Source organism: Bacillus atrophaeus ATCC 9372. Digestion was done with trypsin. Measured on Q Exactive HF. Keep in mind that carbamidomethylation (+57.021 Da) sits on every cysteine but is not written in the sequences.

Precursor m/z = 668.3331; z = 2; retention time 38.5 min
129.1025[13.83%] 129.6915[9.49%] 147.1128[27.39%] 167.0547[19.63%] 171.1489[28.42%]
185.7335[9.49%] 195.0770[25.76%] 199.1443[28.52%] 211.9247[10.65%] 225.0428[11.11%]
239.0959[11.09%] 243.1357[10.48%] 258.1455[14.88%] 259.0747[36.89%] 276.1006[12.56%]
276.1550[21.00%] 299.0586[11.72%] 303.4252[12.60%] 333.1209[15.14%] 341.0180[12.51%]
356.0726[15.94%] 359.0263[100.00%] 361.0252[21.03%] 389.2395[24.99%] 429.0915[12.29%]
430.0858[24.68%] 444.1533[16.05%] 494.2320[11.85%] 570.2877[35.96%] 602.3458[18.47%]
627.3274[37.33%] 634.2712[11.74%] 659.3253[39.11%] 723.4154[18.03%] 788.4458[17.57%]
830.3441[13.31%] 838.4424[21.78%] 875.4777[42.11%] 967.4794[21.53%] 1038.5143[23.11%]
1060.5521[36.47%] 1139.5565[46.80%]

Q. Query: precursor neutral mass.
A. That works out to 1334.652 Da: (m/z − 1.00728) × 2.

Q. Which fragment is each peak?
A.
ion	m/z
y1 +K	147.1128
y2 +E	276.1550
y3 +I	389.2395
y5 +NV	602.3458
y7 +SV	788.4458
y8 +S	875.4777
y10 +GQ	1060.5521
b2 +QM[+15.9949]	276.1006
b3 +G	333.1209
y1-H2O	129.1025
y2-H2O	258.1455
b2-NH3	259.0747
b4-NH3	444.1533
b8-H2O	830.3441
precursor-H2O^2	659.3253

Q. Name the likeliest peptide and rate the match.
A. QM[+15.9949]GQSSVNVIEK, 99%